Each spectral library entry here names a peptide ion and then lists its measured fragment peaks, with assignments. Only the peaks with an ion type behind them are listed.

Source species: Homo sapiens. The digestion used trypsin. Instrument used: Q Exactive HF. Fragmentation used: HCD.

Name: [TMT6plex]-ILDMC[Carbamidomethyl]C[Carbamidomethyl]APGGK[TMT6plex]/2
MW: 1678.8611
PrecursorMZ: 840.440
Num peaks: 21
230.170 100 cleaved tag
315.259 16 a1+
343.254 20 b1+
376.276 29 y1+
433.297 6 y2+
456.339 8 b2+
490.318 3 y3+
571.366 32 b3+
587.372 43 y4+
658.409 9 y5+
702.406 5 b4+
818.440 4 y6+
834.443 3 a5+
862.436 5 b5+
978.470 3 y7+
994.472 10 a6+
1022.469 7 b6+
1065.512 4 a7+
1093.504 4 b7+
1109.511 5 y8+
1337.623 4 y10+
Estimated confidence: 0.99

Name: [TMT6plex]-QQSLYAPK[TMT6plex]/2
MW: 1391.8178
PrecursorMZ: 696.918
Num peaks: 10
136.076 21 immonium Y
230.170 100 cleaved tag
330.233 3 a1+
358.229 7 b1+
376.276 33 y1+
473.329 37 y2+
573.320 5 b3+
686.403 4 b4+
849.465 4 b5+
920.503 4 b6+
Estimated confidence: 0.99